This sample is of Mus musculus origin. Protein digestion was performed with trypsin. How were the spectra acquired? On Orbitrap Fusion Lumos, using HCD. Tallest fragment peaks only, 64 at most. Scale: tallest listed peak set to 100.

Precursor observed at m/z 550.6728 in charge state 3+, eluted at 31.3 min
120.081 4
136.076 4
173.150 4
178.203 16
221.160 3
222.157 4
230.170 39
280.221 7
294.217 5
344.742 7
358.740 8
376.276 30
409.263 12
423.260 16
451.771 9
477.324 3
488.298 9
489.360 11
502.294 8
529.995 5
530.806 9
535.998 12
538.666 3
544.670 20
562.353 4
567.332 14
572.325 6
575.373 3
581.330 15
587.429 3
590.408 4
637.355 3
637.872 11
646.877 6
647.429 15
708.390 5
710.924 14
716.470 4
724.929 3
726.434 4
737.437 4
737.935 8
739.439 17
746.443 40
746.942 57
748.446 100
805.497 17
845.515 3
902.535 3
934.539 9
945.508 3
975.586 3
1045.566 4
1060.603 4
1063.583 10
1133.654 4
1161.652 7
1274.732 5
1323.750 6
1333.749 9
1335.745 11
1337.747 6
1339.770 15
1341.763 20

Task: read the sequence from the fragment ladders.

The precursor m/z of 550.6728 at charge 3+ translates to a neutral mass of 1648.997 Da.

y-ion ladder, read starting at the C-terminus, from H2O plus a proton (19.018):
y1 376.276: +357.258 = K(+229.16)
y2 489.360: +113.084 = L/I
y3 590.408: +101.048 = T
y4 647.429: +57.021 = G
y6 805.497: +158.068 = a mass that would fit A + S, or G + T
y7 934.539: +129.042 = E
y8 1063.583: +129.044 = E
Gap between the last y ion and the whole peptide (MH+): 586.42 = K(+229.16) with the terminal +229.16

From the N-terminus, the b series, with one proton (1.007) as its origin:
b1 587.429: +586.422 = K(+229.16) with the terminal +229.16
b2 716.470: +129.041 = E
b3 845.515: +129.045 = E
b4 902.535: +57.020 = G
b6 1060.603: +158.068 = a mass that would fit A + S, or G + T
b7 1161.652: +101.049 = T
b8 1274.732: +113.080 = L/I
Step from the last b ion to MH+ less water: 357.26 = K(+229.16)

b 902.535 plus y 647.429 differs from the neutral mass plus two protons by 101.05 = T

This spectrum was matched to (+229.16)-K(+229.16)EEGTGTLK(+229.16), which has a computed mass of 1648.997 Da. The ladders do not distinguish L from I.

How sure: confident
Explained peaks: cleaved tag at 230.170 | y1 at 376.276 | prec-18^3+ at 544.670 | y6 at 805.497 | b3^2+ at 423.260 | b7^2+ at 581.330 | y4 at 647.429 | b8^2+ at 637.872 | y2 at 489.360 | y8 at 1063.583 | b6^2+ at 530.806 | y7 at 934.539 | b4^2+ at 451.771 | b2^2+ at 358.740 | b5^2+ at 502.294 | b7 at 1161.652 | b7-18^2+ at 572.325 | b8 at 1274.732 | b1^2+ at 294.217 | a7 at 1133.654 | y3 at 590.408 | b2 at 716.470 | y8-18 at 1045.566 | b6 at 1060.603 | b3 at 845.515 | b4 at 902.535 | b1 at 587.429